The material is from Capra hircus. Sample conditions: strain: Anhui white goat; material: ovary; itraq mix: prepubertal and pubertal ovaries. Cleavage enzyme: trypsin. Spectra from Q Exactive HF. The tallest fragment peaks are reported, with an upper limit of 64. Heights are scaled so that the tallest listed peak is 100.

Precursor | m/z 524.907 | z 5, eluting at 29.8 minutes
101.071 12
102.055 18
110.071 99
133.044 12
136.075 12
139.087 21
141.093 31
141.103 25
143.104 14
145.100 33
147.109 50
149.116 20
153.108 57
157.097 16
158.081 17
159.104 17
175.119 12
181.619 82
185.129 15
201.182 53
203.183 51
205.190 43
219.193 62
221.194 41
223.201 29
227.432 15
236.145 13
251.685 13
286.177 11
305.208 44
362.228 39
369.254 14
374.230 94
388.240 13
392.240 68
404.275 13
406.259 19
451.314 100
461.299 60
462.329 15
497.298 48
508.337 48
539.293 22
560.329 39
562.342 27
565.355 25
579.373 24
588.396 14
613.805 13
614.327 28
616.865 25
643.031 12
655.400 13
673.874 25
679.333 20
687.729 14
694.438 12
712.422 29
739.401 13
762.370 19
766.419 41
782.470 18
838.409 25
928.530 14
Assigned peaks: b1 (392.240) | y1 (451.314) | a2 (461.299) | y2 (508.337) | b3 (560.329) | y9^2+ (616.865) | b13^3+ (643.031) | y14^3+ (687.729) | y4 (694.438) | y12^2+ (766.419)
Rank 1: (itraq8)-SPAPK(itraq8)PSDLRPGDVSGK(itraq8) (probable, 90%)
Modified residues: an iTRAQ 8-plex tag on the N-terminus, an iTRAQ 8-plex tag on K5 and an iTRAQ 8-plex tag on K17
Matched intensity: 22%
Neutral mass: 2619.499 Da
Residues whose order the peaks leave open: P2-A3, P4-K5, P6-D8, L9-D13, V14-S15